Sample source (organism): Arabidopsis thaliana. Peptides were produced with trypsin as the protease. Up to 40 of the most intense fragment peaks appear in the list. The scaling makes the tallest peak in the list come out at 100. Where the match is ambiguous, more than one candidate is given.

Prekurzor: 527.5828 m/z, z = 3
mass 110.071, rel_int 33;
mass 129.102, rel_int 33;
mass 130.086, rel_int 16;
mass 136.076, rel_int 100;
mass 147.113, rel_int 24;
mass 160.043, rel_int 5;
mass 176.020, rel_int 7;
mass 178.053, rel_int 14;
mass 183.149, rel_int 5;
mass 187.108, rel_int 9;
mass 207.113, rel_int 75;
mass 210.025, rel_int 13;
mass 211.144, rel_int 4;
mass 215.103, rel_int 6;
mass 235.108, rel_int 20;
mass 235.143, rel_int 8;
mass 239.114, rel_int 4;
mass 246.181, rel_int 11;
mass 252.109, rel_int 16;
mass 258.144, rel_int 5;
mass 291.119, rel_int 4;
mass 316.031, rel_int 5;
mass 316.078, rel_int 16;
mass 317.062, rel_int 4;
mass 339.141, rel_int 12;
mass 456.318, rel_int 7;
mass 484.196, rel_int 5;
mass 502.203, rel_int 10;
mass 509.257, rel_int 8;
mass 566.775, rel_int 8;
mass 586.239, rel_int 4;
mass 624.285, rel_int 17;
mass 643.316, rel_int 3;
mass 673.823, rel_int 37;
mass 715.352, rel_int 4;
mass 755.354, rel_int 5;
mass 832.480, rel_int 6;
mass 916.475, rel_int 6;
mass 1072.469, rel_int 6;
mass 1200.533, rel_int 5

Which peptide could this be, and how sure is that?
* AYVDDTPREQMQK (99%)

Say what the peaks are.
147.113 [y1]; 916.475 [y7]; 509.257 [y8^2+]; 566.775 [y9^2+]; 624.285 [y10^2+]; 673.823 [y11^2+]; 755.354 [y12^2+]; 235.108 [b2]; 129.102 [y1-18]; 130.086 [y1-17]; 258.144 [y2-17]; 207.113 [a2]; 187.108 [VD-28 internal]; 215.103 [VD internal]; 136.076 [Imm-Y]

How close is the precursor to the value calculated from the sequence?
The theoretical m/z is 527.5840, which gives an error of -2.2 ppm.

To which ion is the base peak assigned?
The annotation at m/z 136.076 is Imm-Y, which stands for the immonium ion of tyrosine.